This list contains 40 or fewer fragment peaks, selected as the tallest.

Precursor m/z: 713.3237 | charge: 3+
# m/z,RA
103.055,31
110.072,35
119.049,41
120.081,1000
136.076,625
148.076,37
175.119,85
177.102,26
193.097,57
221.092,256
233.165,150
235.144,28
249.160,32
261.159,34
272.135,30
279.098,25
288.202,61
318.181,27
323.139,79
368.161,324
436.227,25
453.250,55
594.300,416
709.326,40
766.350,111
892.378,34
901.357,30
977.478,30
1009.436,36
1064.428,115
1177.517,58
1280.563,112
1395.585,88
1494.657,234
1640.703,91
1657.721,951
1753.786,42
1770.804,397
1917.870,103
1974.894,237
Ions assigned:
  175.12 y1
  436.23 y3
  594.30 y5
  709.33 y6
  766.35 y7
  1009.44 y9
  1280.56 y11
  1395.59 y12
  1494.66 y13
  1657.72 y14
  1770.80 y15
  1917.87 y16
  1974.89 y17
  221.09 b2
  368.16 b3
  272.14 y2-NH3
  1640.70 y14-NH3
  1753.79 y15-NH3
  193.10 a2
  233.17 internal FI-CO
  261.16 internal FI
  318.18 internal GFI
  120.08 immonium F
  136.08 immonium Y
Interpretation: YGFIYVDRDNEGN[+0.9840]GTFNR 0.99
Modifications: deamidation on N13
Elemental formula: C94H132N26O32
Monoisotopic mass: 2136.9501 Da
Precursor error: -0.4 ppm
Bonds covered: 13 of 17
From protein: Aryl-phospho-beta-D-glucosidase BglH (bglH, P40740)
Position in protein: 432-449
Organism: Bacillus subtilis
Measured neutral mass: 2136.949 Da
Residues whose order the peaks leave open: R8-D9, N10-E11, G14-T15, F16-N17

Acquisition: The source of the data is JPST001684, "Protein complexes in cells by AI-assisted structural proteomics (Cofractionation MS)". The biological source of the sample is Bacillus subtilis subsp. subtilis str. 168. The sample: strain: 168. The peptides come from proteins digested with trypsin. Run on Q Exactive.